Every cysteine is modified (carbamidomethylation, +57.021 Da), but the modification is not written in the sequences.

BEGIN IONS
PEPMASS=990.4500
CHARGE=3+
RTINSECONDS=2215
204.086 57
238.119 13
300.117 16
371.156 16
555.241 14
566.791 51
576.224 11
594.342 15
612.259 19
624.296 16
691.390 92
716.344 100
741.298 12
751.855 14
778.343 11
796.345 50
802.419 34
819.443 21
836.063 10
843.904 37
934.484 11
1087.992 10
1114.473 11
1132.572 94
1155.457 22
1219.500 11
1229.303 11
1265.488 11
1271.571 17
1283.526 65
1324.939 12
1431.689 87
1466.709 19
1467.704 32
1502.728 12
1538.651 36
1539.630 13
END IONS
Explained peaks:
594.342	y6
691.390	y7 +P
819.443	y8 +Q
934.484	y9 +D
1132.572	y11 +PT
566.791	y11 2+
624.296	y12 2+ +D
1431.689	y14 +PS
716.344	y14 2+
1502.728	y15 +A
751.855	y15 2+
843.904	y17 2+ +PS
1271.571	y25 2+
371.156	b4
612.259	b7 +GPS
796.345	b9 +PS
1155.457	b12 +PM[Oxidation]D
1283.526	b13 +Q
1538.651	b16 +PSA
802.419	y8-NH3
778.343	b9-H2O
1265.488	b13-H2O
300.117	PSD internal
555.241	PSAPSD internal
Rank 1: SPGEGPSPSPM[Oxidation]DQPSAPSDPTDQPPAAHAK
Probability: 90%
Could also be: none
Modified residues: oxidation on M11; Elemental formula: C124H189N35O48S; Calculated monoisotopic mass: 2968.3145 Da; Organism: Homo sapiens; Neutral mass: 2968.328 Da; Order not fixed by the main ion series: S1-E4, P6-S7, P8-S9, P10-D12, P14-S15, P17-S18, P20-T21, P25-K30

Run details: The sample is from Homo sapiens. Sample details: material: cultured cells; medium: RPMI 1640 with 10% fetal calf serum. Digestion protease: trypsin. The fragmentation method was HCD.